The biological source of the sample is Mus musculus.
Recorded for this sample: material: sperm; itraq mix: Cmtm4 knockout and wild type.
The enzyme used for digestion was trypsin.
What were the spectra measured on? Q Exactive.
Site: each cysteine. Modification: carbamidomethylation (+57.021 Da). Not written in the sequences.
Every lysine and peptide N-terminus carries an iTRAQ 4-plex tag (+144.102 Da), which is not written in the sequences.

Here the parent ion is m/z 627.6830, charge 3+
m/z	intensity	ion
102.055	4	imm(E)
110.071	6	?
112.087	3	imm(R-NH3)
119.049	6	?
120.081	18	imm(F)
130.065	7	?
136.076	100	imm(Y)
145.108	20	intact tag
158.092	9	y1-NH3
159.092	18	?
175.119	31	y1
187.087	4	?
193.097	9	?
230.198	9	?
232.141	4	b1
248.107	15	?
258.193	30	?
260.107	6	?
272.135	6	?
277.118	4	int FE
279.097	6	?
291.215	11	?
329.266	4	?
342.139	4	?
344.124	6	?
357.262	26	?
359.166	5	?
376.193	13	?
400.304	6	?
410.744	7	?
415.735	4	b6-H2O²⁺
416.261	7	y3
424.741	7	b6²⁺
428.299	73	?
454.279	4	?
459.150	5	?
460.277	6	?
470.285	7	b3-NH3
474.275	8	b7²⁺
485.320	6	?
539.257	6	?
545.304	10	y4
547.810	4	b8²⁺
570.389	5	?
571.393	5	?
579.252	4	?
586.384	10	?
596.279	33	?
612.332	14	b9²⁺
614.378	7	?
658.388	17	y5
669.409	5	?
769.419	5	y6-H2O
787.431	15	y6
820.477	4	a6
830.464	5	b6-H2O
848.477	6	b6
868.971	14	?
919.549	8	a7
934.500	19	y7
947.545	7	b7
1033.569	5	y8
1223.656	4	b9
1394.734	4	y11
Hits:
1. SVRPYTVFELEQIR, high, 99%
Modifications: only the fixed ones; Formula: C83[13C]3H137N22[15N]O24; Calculated mass: 1880.0278 Da; Precursor error: -0.3 ppm; Share of listed intensity explained: 48%; Bond coverage: 9 of 13; Organism: Mus musculus; Neutral mass: 1880.027 Da